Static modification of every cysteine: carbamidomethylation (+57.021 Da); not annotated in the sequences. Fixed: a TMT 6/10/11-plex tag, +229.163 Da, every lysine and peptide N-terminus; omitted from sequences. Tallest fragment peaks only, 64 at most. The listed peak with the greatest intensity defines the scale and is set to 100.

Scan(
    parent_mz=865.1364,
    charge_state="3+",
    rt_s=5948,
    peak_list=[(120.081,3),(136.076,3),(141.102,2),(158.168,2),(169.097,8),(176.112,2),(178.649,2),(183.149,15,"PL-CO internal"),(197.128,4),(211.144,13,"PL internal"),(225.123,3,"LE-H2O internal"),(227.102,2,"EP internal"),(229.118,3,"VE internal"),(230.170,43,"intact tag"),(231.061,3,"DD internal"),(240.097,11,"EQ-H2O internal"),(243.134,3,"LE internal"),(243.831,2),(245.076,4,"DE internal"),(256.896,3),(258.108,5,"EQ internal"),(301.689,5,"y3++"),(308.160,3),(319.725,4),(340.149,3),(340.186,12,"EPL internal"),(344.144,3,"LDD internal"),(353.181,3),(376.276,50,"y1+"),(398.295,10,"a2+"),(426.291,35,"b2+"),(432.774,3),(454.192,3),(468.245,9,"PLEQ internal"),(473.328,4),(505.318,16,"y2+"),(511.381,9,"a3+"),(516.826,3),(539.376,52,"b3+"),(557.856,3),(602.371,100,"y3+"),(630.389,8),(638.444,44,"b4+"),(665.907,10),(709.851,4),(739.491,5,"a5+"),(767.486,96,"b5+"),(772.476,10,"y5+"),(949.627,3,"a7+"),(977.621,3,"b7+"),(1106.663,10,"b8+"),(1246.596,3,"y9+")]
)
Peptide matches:
1. PVIVEPLEQLDDEDGLPEK (firm)
PTMs: only the fixed ones; Mass error: -2.6 ppm; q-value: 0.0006; From protein: Splicing factor, proline- and glutamine-rich (Sfpq, Q8VIJ6); Position in protein: 436-454; Species: Mus musculus; Precursor neutral mass: 2592.387 Da; Residues whose order the peaks leave open: P1-V2, P6-L7, Q9-L10, D11-D14, G15-L16

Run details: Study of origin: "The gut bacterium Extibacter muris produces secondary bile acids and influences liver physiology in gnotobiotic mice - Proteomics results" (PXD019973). Material from Mus musculus was analysed. Protease used: trypsin. The instrument was Q Exactive HF.